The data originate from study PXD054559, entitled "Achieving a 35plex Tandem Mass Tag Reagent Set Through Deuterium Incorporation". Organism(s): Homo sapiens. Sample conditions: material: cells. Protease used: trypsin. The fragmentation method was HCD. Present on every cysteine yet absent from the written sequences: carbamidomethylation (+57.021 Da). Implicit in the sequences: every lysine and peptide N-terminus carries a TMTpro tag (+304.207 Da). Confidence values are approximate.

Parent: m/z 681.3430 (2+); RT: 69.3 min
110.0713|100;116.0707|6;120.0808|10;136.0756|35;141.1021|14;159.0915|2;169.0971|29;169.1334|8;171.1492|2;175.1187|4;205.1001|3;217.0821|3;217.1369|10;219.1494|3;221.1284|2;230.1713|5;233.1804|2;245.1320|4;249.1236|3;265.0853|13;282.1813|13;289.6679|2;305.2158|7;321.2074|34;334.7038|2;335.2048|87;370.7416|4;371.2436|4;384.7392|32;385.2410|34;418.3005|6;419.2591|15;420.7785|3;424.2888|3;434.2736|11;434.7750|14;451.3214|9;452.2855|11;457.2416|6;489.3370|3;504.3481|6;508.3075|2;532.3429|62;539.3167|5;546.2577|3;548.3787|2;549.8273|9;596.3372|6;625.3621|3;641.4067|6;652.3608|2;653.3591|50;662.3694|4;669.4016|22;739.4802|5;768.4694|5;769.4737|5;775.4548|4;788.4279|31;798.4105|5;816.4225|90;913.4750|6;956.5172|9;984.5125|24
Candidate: FSGGYPALMD [0.99]
Modifications: only the fixed ones
Formula: C56[13C]7H93N11[15N]2O18S
Calculated monoisotopic mass: 1360.6658 Da
Mass error: +4.2 ppm
Bond coverage: 8 of 9
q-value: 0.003
Observed mass: 1360.671 Da
Stretches of unproven order: M9-D10
Matched peaks:
| m/z | ion |
|---|---|
| 120.08 | imm(F) |
| 136.08 | imm(Y) |
| 265.09 | y(2) |
| 282.18 | internal PAL |
| 305.22 | cleaved tag |
| 424.29 | a(1) |
| 452.29 | b(1) |
| 539.32 | b(2) |
| 546.26 | y(5) |
| 596.34 | b(3) |
| 625.36 | a(4) |
| 653.36 | b(4) |
| 788.43 | a(5) |
| 798.41 | b(5)-H2O |
| 816.42 | b(5) |
| 913.48 | b(6) |
| 956.52 | a(7) |
| 984.51 | b(7) |